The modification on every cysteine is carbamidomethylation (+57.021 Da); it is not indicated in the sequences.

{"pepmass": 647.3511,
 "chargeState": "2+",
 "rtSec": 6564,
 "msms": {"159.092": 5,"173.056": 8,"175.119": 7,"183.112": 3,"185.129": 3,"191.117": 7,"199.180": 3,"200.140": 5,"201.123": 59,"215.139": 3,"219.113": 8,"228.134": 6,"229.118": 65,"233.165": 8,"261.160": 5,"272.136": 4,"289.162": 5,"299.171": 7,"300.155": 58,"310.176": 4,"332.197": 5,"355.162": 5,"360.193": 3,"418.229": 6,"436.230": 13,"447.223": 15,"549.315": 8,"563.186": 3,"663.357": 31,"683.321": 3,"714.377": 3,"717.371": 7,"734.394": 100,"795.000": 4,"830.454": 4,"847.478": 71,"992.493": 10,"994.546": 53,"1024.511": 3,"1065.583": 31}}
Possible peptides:
1. N(deam)LAFIANLFNR	99%
Intensity explained: 90%
Cleavages seen: 9 of 10
Protein match: Plastin-2 (LCP1, P13796)
Residues: 363-373
Organism: Homo sapiens
Measured neutral mass: 1292.688 Da
Order taken from the database: N1-L2
Peaks accounted for: 175.119 y1, 185.129 int. LA, 191.117 int. AF-CO, 200.140 int. NL-CO, 201.123 a2, 219.113 int. AF, 228.134 int. NL, 229.118 b2, 233.165 int. FI-CO, 261.160 int. FI, 272.136 y2-NH3, 289.162 y2, 299.171 int. IAN, 300.155 b3, 332.197 int. LAF, 436.230 y3, 447.223 b4, 549.315 y4, 663.357 y5, 717.371 y6-NH3, 734.394 y6, 830.454 y7-NH3, 847.478 y7, 994.546 y8, 1065.583 y9

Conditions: The sample analysed here came from Homo sapiens. Sample conditions: strain: NB4; material: cells; medium: RPMI-1640; method: label-free nanoLC-MS/MS, Q Exactive, Top10 HCD. The peptide ions were fragmented by HCD.